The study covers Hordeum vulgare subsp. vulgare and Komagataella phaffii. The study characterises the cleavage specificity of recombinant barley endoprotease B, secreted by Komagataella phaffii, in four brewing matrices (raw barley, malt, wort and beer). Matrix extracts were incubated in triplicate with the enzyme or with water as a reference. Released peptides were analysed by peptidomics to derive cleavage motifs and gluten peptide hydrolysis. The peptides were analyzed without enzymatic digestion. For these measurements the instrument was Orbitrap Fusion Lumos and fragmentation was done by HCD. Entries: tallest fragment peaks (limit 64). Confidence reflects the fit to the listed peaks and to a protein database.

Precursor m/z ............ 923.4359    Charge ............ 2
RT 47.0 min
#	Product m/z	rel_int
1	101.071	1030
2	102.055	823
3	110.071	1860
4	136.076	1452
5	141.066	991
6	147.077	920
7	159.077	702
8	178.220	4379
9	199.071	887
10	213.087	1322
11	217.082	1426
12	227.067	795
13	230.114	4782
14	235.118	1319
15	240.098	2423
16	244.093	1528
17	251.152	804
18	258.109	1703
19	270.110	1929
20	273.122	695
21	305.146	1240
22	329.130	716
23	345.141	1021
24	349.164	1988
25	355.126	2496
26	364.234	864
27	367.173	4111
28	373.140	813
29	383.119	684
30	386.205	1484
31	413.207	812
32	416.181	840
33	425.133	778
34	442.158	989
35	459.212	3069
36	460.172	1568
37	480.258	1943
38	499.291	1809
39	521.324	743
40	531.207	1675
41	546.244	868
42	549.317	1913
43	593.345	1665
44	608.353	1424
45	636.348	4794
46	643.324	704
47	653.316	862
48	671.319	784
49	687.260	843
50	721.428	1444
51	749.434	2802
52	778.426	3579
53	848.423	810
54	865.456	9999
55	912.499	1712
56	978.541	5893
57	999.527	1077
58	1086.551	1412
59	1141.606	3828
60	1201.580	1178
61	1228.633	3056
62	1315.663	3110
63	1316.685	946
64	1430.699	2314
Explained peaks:
101.071	imm(Q)
102.055	imm(E)
110.071	imm(H)
136.076	imm(Y)
141.066	b2-H2O
159.077	b2
199.071	SE-H2O internal
213.087	y2-NH3
217.082	SE internal
230.114	y2
235.118	HP internal
240.098	EQ-H2O internal
244.093	QD internal
251.152	LH internal
258.109	EQ internal
270.110	b3-H2O
273.122	SGQ internal
345.141	SEQ internal
349.164	y3-H2O
355.126	EQD-H2O internal
364.234	ILH internal
367.173	y3
373.140	EQD internal
386.205	ISGQ internal
416.181	b4
460.172	SEQD internal
480.258	y4
531.207	b5
593.345	y5
687.260	b7-H2O
778.426	y7
848.423	y8-NH3
865.456	y8
978.541	y9
1141.606	y10
1228.633	y11
1315.663	y12
1430.699	y13
Leading candidate: ASEQDSSYISGQILHPN
Probability correct: 99%
Monoisotopic mass: 1844.8541 Da
Intensity explained: 67%
Bond coverage: 12 of 16
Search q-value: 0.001
Organism: Hordeum vulgare
Measured neutral mass: 1844.857 Da
Order not shown by the fragments: A1-S2, E3-Q4, G11-Q12, P16-N17